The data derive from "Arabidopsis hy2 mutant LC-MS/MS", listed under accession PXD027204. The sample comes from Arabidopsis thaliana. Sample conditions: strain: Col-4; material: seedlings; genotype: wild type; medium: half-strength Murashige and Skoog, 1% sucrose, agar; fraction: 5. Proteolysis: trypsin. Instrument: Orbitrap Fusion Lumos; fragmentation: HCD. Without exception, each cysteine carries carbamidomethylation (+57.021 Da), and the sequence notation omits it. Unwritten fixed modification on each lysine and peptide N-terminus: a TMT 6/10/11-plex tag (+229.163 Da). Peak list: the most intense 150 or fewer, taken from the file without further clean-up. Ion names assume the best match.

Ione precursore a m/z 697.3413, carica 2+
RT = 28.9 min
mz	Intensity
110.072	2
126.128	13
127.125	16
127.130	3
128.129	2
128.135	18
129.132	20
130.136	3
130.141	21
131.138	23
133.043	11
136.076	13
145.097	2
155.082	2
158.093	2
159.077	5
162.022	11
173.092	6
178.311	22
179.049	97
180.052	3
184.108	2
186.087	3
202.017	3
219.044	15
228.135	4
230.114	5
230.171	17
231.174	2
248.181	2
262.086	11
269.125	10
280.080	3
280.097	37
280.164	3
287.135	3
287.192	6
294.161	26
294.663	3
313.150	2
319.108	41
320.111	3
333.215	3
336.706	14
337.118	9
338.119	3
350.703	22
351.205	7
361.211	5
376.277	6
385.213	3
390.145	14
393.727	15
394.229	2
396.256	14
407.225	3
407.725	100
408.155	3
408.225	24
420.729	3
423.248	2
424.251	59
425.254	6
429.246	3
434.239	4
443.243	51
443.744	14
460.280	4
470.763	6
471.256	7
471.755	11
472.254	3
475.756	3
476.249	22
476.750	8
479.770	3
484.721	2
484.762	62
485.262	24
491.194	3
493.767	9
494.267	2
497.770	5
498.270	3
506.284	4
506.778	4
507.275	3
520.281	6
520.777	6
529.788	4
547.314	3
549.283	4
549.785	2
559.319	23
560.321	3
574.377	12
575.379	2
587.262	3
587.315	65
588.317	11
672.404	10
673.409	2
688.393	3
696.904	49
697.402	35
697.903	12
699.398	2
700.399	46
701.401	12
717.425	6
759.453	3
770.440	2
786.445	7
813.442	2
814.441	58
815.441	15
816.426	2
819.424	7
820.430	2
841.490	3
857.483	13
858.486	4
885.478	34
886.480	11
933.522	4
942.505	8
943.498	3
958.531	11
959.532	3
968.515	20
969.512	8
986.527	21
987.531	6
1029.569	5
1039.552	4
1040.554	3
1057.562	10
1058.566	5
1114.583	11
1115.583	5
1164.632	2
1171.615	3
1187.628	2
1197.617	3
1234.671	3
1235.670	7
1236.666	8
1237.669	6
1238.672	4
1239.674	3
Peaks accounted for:
179.05	y1+ +C
280.10	y2+ +T
337.12	y3+ +G
408.16	y4+ +A
287.19	b1+ +G
424.25	b2+ +H
587.32	b3+ +Y
700.40	b4+ +L
814.44	b5+ +N
407.73	b5++
885.48	b6+ +A
443.24	b6++
986.53	b7+ +T
493.77	b7++
1057.56	b8+ +A
1114.58	b9+ +G
262.09	y2-H2O+
319.11	y3-H2O+
390.15	y4-H2O+
491.19	y5-H2O+
434.24	b6-H2O++
968.52	b7-H2O+
484.76	b7-H2O++
1039.55	b8-H2O+
520.28	b8-H2O++
549.28	b9-NH3++
1197.62	b10-H2O+
396.26	a2+
559.32	a3+
672.40	a4+
786.45	a5+
857.48	a6+
958.53	a7+
1029.57	a8+
145.10	AT-CO internal
155.08	AT-H2O internal
158.09	NA-CO internal
159.08	GT internal
173.09	AT internal
186.09	NA internal
228.14	LN internal
230.11	TAG internal
269.13	NAT-H2O internal
287.14	NAT internal
110.07	imm. H
133.04	imm. C(cam)
136.08	imm. Y
230.17	tag ion
126.13	reporter
127.13	reporter
127.13	reporter
128.13	reporter
128.14	reporter
129.13	reporter
130.14	reporter
130.14	reporter
131.14	reporter
180.05	y1+ M+1
231.17	tag ion M+1
320.11	y3-H2O+ M+1
338.12	y3+ M+1
408.23	b5++ M+1
425.25	b2+ M+1
443.74	b6++ M+1
485.26	b7-H2O++ M+1
494.27	b7++ M+1
549.79	b9-NH3++ M+1
560.32	a3+ M+1
588.32	b3+ M+1
673.41	a4+ M+1
701.40	b4+ M+1
815.44	b5+ M+1
858.49	a6+ M+1
886.48	b6+ M+1
959.53	a7+ M+1
969.51	b7-H2O+ M+1
987.53	b7+ M+1
1040.55	b8-H2O+ M+1
1058.57	b8+ M+1
1115.58	b9+ M+1
Candidate peptides:
1) GHYLNATAGTC (0.99)
Modified residues: only the fixed ones
Chemical formula: C56[13C]4H93N16[15N]O19S
Backbone bonds with an ion: 10 of 10
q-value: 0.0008
Cleavage: one end was not made by the enzyme
Order not shown by the fragments: none